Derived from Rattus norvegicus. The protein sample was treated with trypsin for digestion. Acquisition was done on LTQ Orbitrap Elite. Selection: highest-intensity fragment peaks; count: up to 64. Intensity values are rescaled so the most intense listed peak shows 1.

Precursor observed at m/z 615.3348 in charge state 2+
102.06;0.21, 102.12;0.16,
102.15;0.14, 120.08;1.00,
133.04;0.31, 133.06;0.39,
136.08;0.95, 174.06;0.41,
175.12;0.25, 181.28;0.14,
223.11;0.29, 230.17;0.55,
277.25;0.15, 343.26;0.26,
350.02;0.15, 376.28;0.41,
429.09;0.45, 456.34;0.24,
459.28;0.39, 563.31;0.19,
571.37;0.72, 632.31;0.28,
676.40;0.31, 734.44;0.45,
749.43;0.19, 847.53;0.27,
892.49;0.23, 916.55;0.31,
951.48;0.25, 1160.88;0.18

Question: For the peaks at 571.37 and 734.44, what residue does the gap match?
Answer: gap=163.07; residue=tyrosine (Y); residue mass=163.06

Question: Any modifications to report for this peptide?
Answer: Yes (a TMT 6/10/11-plex tag on the N-terminus).

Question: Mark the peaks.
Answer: y1 +N = 133.06 | b1 +(+229.16)-L = 343.26 | b2 +I = 456.34 | b3 +D = 571.37 | b4 +Y = 734.44 | b5 +L = 847.53 | b6-H2O = 916.55 | Y immonium = 136.08 | tag ion = 230.17

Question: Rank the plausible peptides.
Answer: (+229.16)-LIDYLSYN (confident)

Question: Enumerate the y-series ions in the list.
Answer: y1.

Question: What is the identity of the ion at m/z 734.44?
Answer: What appears at m/z 734.44 is b4, namely the first 4 residues (LIDY), charge 1+.

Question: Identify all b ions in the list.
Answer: b1, b2, b3, b4 and b5.

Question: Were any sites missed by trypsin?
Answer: None were missed.